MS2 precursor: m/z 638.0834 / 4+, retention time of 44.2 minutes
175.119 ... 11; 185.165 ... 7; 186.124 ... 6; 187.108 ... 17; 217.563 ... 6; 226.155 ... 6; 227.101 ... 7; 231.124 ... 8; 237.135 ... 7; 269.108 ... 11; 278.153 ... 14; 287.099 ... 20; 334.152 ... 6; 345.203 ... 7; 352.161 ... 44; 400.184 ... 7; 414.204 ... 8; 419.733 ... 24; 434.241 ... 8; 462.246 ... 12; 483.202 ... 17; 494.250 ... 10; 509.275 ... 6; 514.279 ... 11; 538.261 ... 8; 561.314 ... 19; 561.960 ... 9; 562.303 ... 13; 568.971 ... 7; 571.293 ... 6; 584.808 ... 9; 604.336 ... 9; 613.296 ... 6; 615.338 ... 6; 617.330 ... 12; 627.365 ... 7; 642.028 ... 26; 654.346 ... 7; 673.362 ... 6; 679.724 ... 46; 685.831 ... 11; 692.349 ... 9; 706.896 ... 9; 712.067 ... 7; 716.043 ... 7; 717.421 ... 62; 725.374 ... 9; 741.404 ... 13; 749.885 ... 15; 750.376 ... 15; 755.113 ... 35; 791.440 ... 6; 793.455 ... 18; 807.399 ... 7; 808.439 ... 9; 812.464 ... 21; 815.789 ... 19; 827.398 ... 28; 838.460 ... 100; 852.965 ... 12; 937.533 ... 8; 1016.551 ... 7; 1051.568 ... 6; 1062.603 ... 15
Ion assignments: 278.153 -> y2; 514.279 -> y4; 627.365 -> y5; 741.404 -> y6; 838.460 -> y7; 419.733 -> y7++; 937.533 -> y8; 1051.568 -> y9; 852.965 -> y15++; 568.971 -> y15+++; 352.161 -> b3; 483.202 -> b4; 685.831 -> b12++; 749.885 -> b13++; 538.261 -> b14+++; 571.293 -> b15+++; 334.152 -> b3-H2O; 827.398 -> b7-H2O; 414.204 -> b7-H2O++; 187.108 -> a2; 462.246 -> int. PNLH; 561.314 -> int. PNLHV; 654.346 -> int. PELADK
Rank 1: DVHMPKHPELADKNVPNLHVMK
ID confidence: confident
Competing matches: -
PTMs: none; Elemental formula: C112H181N33O31S2; Calculated monoisotopic mass: 2548.3043 Da; Error: +0.1 ppm; Cleavages seen: 11 of 21; Neutral mass: 2548.304 Da; Order not shown by the fragments: D1-H3, P5-H7, P8-D12, H19-V20, M21-K22

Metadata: The sample originates from Mus musculus. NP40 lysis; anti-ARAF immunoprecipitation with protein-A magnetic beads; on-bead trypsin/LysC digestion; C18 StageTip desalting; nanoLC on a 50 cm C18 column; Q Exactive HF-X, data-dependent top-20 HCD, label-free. Sample conditions: strain: NRAS-mutated mouse melanoma cells; material: cultured melanoma cells; medium: HAM F-12 with 10% fetal bovine serum; extract: anti-ARAF immunoprecipitation, on-bead tryptic digest. The peptides result from digestion with trypsin. Fragment spectra were generated by HCD and measured on Q Exactive HF-X.